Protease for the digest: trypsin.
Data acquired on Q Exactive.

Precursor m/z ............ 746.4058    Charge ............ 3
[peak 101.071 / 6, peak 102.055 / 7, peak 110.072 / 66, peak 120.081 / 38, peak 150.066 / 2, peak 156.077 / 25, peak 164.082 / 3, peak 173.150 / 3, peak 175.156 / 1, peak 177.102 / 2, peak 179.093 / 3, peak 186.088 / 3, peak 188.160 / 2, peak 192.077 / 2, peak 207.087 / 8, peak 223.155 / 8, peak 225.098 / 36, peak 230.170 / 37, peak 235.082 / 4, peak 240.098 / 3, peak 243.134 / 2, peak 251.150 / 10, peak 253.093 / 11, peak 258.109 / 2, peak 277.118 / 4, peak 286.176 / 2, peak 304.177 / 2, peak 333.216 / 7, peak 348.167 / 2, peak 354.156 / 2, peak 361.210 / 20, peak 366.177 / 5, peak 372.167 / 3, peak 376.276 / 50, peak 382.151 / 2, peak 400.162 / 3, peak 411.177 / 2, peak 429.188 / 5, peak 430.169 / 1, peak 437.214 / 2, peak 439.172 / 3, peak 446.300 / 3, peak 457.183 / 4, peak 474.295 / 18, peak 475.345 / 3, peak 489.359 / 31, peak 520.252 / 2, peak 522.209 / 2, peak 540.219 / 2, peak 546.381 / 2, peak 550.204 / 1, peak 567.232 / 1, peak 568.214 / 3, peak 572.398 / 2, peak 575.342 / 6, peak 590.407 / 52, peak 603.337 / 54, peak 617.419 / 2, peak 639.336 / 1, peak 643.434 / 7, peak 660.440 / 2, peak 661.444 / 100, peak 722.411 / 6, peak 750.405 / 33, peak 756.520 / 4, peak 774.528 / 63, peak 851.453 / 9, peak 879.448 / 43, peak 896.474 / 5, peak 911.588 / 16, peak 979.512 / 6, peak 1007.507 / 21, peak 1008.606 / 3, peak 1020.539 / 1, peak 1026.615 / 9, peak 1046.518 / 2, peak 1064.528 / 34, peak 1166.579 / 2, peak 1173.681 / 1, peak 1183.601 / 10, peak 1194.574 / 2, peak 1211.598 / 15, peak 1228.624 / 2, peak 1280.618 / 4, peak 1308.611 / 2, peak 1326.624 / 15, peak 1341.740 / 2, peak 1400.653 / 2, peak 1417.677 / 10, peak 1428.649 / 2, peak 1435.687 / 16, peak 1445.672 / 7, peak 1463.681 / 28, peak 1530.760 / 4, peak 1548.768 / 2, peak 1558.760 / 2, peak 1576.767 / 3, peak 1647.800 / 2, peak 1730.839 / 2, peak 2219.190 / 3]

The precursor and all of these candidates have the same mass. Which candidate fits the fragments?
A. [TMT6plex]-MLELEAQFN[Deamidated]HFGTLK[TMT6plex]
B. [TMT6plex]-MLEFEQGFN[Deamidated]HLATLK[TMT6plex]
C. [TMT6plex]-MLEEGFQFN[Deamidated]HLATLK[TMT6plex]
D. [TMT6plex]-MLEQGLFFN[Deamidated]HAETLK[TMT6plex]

Answer: B
Match counts for b and y ions: 7 for A, 20 for B, 17 for C and 7 for D.

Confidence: 99%
Ions assigned: 376.276 [y_1], 489.359 [y_2], 590.407 [y_3], 661.444 [y_4], 774.528 [y_5], 911.588 [y_6], 1026.615 [y_7], 1173.681 [y_8], 361.210 [b_1], 474.295 [b_2], 603.337 [b_3], 750.405 [b_4], 879.448 [b_5], 1007.507 [b_6], 1064.528 [b_7], 1211.598 [b_8], 1326.624 [b_9], 1463.681 [b_10], 1576.767 [b_11], 1647.800 [b_12], 572.398 [y_3-H2O], 643.434 [y_4-H2O], 756.520 [y_5-H2O], 1008.606 [y_7-H2O], 1341.740 [y_10-NH3], 1046.518 [b_7-H2O], 1194.574 [b_8-NH3], 1308.611 [b_9-H2O], 1445.672 [b_10-H2O], 1558.760 [b_11-H2O], 1730.839 [b_13-H2O], 333.216 [a_1], 446.300 [a_2], 575.342 [a_3], 722.411 [a_4], 851.453 [a_5], 979.512 [a_6], 1183.601 [a_8], 1435.687 [a_10], 1548.768 [a_11], 186.088 [int(QG)], 223.155 [int(HL-CO)], 225.098 [int(N[Deamidated]H-CO)], 240.098 [int(EQ-H2O)], 243.134 [int(LE)], 251.150 [int(HL)], 253.093 [int(N[Deamidated]H)], 258.109 [int(EQ)], 277.118 [int(EF)], 286.176 [int(LAT)], 366.177 [int(N[Deamidated]HL)], 400.162 [int(FN[Deamidated]H)], 437.214 [int(N[Deamidated]HLA)], 457.183 [int(GFN[Deamidated]H)], 101.071 [immonium Q], 102.055 [immonium E], 110.072 [immonium H], 120.081 [immonium F], 230.170 [cleaved tag]